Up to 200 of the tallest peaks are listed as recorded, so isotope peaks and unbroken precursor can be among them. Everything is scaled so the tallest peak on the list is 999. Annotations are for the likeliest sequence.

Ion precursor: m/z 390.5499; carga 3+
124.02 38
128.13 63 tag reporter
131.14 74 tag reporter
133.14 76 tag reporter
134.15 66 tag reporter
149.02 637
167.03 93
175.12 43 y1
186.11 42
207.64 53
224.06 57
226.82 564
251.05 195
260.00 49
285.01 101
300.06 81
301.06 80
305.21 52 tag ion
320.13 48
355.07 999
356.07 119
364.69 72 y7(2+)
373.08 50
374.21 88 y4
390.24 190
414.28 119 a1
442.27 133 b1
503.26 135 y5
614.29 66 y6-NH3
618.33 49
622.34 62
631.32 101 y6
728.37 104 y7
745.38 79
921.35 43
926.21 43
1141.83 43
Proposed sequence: [TMTpro]-HPQEGAAR
Est. probability: 99%
Runners-up: n/a
Modifications: a TMTpro tag on the N-terminus | Precursor neutral mass: 1168.628 Da | Order not fixed by the main ion series: G5-A7

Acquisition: Proteolytic enzyme: trypsin. What were the spectra measured on? Orbitrap Fusion Lumos.